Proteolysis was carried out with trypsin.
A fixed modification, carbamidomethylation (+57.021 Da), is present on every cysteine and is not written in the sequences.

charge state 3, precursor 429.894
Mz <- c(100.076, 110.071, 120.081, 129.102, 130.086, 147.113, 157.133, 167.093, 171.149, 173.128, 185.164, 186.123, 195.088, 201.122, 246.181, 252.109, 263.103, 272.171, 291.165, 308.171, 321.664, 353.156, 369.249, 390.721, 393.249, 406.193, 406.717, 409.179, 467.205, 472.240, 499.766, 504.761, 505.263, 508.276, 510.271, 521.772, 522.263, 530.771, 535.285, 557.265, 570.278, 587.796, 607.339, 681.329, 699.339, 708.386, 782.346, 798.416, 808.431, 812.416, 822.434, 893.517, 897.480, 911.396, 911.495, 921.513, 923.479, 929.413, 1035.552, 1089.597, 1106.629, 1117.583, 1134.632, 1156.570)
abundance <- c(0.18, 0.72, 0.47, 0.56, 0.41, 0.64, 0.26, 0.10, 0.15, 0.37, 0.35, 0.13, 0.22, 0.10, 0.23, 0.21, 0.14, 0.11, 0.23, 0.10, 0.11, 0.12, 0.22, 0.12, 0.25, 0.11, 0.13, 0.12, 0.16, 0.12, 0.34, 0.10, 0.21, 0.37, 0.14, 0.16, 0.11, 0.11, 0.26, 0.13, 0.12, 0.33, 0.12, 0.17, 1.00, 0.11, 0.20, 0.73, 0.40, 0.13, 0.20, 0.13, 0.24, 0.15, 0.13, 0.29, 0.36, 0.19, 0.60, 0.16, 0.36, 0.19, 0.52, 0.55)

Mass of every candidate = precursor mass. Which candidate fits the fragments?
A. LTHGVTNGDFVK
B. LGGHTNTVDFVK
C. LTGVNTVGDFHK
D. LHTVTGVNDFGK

The peptide is LGGHTNTVDFVK (B). Matches among the b and y ions: 5 for A, 11 for B, 2 for C and 3 for D.

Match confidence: confident, 99%
Ion assignments: 147.113 (y1), 246.181 (y2), 393.249 (y3), 508.276 (y4), 607.339 (y5), 708.386 (y6), 822.434 (y7), 923.479 (y8), 530.771 (y9++), 587.796 (y11++), 681.329 (b7), 129.102 (y1-H2O), 130.086 (y1-NH3), 521.772 (y9-H2O++), 522.263 (y9-NH3++), 1156.570 (y11-H2O), 252.109 (int. GGH), 353.156 (int. HTN), 110.071 (immonium H), 120.081 (immonium F)